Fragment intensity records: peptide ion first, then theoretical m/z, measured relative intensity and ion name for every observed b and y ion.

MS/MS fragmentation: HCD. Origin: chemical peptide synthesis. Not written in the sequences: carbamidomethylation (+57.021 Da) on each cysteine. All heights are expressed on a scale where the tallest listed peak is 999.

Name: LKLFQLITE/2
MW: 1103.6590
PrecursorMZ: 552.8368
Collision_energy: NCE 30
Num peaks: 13
148.060 350 y1+
242.186 100 b2+
249.108 999 y2+
355.270 40 b3+
362.192 40 y3+
372.244 30 b6++
475.276 10 y4+
479.310 40 b8++
603.335 30 y5+
630.397 110 b5+
743.481 370 b6+
856.565 270 b7+
957.613 50 b8+

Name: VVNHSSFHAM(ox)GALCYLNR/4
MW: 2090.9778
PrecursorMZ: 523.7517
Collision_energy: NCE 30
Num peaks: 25
175.119 90 y1+
199.144 30 b2+
201.627 30 y3++
283.158 30 y4++
289.162 320 y2+
363.174 60 y5++
395.182 40 b11+++
402.246 659 y3+
450.246 10 b4+
454.722 40 b8++
490.241 60 b9++
537.278 20 b5+
563.759 100 b10++
564.254 70 b15+++
565.309 789 y4+
592.269 480 b11++
592.781 260 y10++
627.788 999 b12++
684.330 430 b13++
725.340 250 y5+
764.345 110 b14++
771.378 30 b7+
838.424 20 y6+
908.437 40 b8+
979.474 30 b9+

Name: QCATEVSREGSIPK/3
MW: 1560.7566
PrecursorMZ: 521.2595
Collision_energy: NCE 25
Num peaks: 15
147.113 42 y1+
244.166 211 y2+
289.096 56 b2+
393.727 28 y7++
437.243 211 y8++
486.777 324 y9++
501.303 28 y5+
551.299 408 y10++
601.822 703 y11++
603.264 28 b11++
630.346 14 y6+
637.341 999 y12++
659.806 14 b12++
708.333 42 b13++
717.356 113 y13++

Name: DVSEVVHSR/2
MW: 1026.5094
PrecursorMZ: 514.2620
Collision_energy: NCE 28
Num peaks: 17
175.119 30 y1+
215.103 310 b2+
262.151 110 y2+
299.177 50 y5++
302.135 80 b3+
363.698 40 y6++
399.210 250 y3+
407.214 589 y7++
431.177 120 b4+
456.749 100 y8++
498.278 420 y4+
530.246 90 b5+
597.347 350 y5+
629.314 20 b6+
726.389 230 y6+
766.373 30 b7+
813.421 999 y7+

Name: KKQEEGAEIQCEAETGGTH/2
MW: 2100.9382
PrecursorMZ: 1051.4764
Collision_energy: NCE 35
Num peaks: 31
156.077 999 y1+
257.124 230 y2+
257.197 180 b2+
314.146 200 y3+
371.167 400 y4+
385.256 140 b3+
472.215 559 y5+
514.298 110 b4+
601.258 180 y6+
643.341 180 b5+
651.311 10 b11++
672.295 290 y7+
700.362 50 b6+
715.833 30 b12++
751.351 30 b13++
771.400 110 b7+
801.337 120 y8+
815.872 30 b14++
900.442 190 b8+
923.381 20 y17++
961.368 250 y9+
973.942 40 b18++
987.429 100 y18++
1013.526 170 b9+
1089.427 140 y10+
1141.585 110 b10+
1202.511 120 y11+
1301.615 20 b11+
1331.553 60 y12+
1430.658 30 b12+
1459.612 50 y14+

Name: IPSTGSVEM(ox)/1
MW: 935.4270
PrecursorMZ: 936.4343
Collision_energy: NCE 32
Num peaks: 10
166.053 400 y1+
211.144 380 b2+
295.096 609 y2+
394.164 220 y3+
399.224 240 b4+
543.277 420 b6+
639.265 200 y6+
642.346 599 b7+
771.388 539 b8+
823.350 999 y8+

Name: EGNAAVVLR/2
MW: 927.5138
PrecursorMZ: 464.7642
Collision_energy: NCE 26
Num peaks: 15
175.119 120 y1+
187.071 50 b2+
243.674 10 y4++
288.203 260 y2+
301.114 150 b3+
371.732 30 y7++
372.151 80 b4+
387.271 819 y3+
443.188 40 b5+
486.340 999 y4+
542.257 10 b6+
557.377 819 y5+
628.414 240 y6+
742.457 80 y7+
799.478 40 y8+

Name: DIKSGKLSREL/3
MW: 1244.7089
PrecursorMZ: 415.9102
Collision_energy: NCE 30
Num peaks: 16
132.102 11 y1+
229.118 79 b2+
309.184 68 y5++
371.727 34 b7++
373.232 57 y6++
401.743 34 y7++
417.246 34 y3+
444.245 45 b4+
445.259 545 y8++
504.278 715 y4+
509.306 999 y9++
565.848 23 y10++
617.362 477 y5+
629.362 68 b6+
802.478 102 y7+
889.510 182 y8+

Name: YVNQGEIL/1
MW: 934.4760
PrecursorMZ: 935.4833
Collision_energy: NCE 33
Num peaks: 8
132.102 37 y1+
245.186 173 y2+
263.139 999 b2+
377.182 715 b3+
505.241 247 b4+
562.262 296 b5+
691.305 308 b6+
804.389 49 b7+

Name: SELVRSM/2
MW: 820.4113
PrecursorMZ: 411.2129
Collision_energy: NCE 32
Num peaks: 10
150.058 20 y1+
217.082 300 b2+
237.090 30 y2+
303.176 10 y5++
330.166 20 b3+
393.191 190 y3+
492.260 440 y4+
585.336 20 b5+
605.344 999 y5+
734.387 70 y6+

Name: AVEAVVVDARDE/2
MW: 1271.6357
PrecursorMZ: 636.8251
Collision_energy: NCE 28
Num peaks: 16
148.060 240 y1+
171.113 270 b2+
263.087 60 y2+
300.155 350 b3+
371.193 559 b4+
419.188 60 y3+
470.261 380 b5+
490.226 240 y4+
569.329 150 b6+
605.253 360 y5+
704.321 519 y6+
803.389 999 y7+
902.458 350 y8+
973.495 280 y9+
1010.563 50 b10+
1102.537 200 y10+